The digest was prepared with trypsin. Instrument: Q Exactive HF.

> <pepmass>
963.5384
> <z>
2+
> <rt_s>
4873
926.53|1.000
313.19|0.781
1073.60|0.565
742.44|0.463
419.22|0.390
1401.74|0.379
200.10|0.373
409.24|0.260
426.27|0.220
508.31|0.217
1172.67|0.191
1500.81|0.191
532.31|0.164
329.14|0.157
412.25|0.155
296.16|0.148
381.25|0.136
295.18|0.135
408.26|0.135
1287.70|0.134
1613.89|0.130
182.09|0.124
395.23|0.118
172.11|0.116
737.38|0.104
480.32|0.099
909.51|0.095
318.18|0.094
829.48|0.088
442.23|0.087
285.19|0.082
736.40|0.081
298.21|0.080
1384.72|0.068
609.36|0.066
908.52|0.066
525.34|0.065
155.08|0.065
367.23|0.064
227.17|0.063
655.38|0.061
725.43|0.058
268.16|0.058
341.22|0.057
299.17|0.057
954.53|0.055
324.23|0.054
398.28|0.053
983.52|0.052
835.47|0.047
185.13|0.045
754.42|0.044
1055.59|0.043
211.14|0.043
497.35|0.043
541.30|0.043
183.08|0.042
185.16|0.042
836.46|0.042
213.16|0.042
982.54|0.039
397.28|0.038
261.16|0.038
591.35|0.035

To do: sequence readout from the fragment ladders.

From precursor m/z 963.5384 and charge 2+, the neutral mass comes to 1925.062 Da.

y series, C-terminal end first, starting from the mass of water plus a proton (19.018):
y2 261.16: +242.14 = maybe E + L/I, or K + N; order not shown
y3 318.18: +57.02 = G
y4 419.22: +101.04 = T
y5 532.31: +113.09 = L/I
y7 742.44: +210.13 = maybe L/I + P; order not shown
y8 829.48: +87.04 = S
y9 926.53: +97.05 = P
y10 1073.60: +147.07 = F
y11 1172.67: +99.07 = V
y12 1287.70: +115.03 = D
y13 1401.74: +114.04 = N
y14 1500.81: +99.07 = V
y15 1613.89: +113.08 = L/I
The last y ion falls 312.18 short of MH+, which corresponds to a stretch of undetermined residues

From a start of one proton (1.007), the b ions read from the N-terminal end:
b2 200.10: +199.09 = maybe A + Q; order not shown
b3 313.19: +113.09 = L/I
b4 426.27: +113.08 = L/I
b5 525.34: +99.07 = V

From these steps alone: [199.09 Da]LLVNDVFPS[210.13 Da]LTG[242.14 Da]. L stands for leucine or isoleucine, which have the same mass.

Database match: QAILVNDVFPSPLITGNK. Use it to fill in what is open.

Gap 199.09 -> QA (199.096)
Gap 210.13 -> PL (210.137)
Gap 242.14 -> NK (242.138)
The whole peptide comes to 1925.062 Da, against 1925.062 measured.

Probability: 99%
Labelled peaks: {"926.53": "y9", "313.19": "b3", "1073.60": "y10", "742.44": "y7", "419.22": "y4", "1401.74": "y13", "200.10": "b2", "409.24": "b4-NH3", "426.27": "b4", "508.31": "b5-NH3", "1172.67": "y11", "1500.81": "y14", "532.31": "y5", "329.14": "internal VND", "296.16": "b3-NH3", "295.18": "b3-H2O", "408.26": "b4-H2O", "1287.70": "y12", "1613.89": "y15", "182.09": "b2-H2O", "395.23": "internal PSPL", "172.11": "a2", "737.38": "b7-NH3", "909.51": "y9-NH3", "318.18": "y3", "829.48": "y8", "442.23": "internal LVND", "285.19": "a3", "736.40": "b7-H2O", "298.21": "internal AIL", "1384.72": "y13-NH3", "609.36": "internal PSPLIT", "908.52": "y9-H2O", "525.34": "b5", "227.17": "internal IL", "725.43": "y7-NH3", "954.53": "parent-H2O++", "324.23": "internal PLI", "398.28": "a4", "983.52": "b9-NH3", "835.47": "b8-H2O", "185.13": "internal AI", "1055.59": "y10-H2O", "211.14": "internal PL", "497.35": "a5", "183.08": "b2-NH3", "185.16": "internal LV-CO", "836.46": "b8-NH3", "213.16": "internal LV", "982.54": "b9-H2O", "397.28": "internal AILV", "261.16": "y2"}